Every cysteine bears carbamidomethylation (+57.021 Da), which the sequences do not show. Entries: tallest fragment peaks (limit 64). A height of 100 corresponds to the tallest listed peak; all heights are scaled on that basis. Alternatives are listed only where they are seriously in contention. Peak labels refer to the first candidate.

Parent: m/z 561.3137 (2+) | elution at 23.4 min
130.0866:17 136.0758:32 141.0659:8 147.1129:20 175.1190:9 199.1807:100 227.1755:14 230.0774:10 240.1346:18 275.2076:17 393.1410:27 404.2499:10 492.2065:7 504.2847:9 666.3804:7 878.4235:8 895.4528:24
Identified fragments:
147.1129  y1
275.2076  y2
404.2499  y3
666.3804  y5
895.4528  y7
227.1755  b2
130.0866  y1-NH3
878.4235  y7-NH3
199.1807  a2
230.0774  internal ND
393.1410  internal NDY
492.2065  internal NDYV
136.0758  Y immonium
Suggested sequence: LINDYVEKK (99%)
Elemental formula: C51H84N12O16; Mass error: +0.0 ppm; Matched intensity: 87%; Protein: Serpin family A member 3 (SERPINA3, F6ZLR1); Organism: Equus caballus; Neutral mass: 1120.613 Da; Order not fixed by the main ion series: N3-D4, Y5-V6

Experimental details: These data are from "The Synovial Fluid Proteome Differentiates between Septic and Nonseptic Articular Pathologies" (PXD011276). In terms of species, the sample is from Equus caballus. Sample conditions: material: synovial fluid; health: osteochondrosis; extract: ProteoMiner low-abundance protein enrichment, on-bead tryptic digest. Proteins were proteolysed with trypsin. Measured on Q Exactive.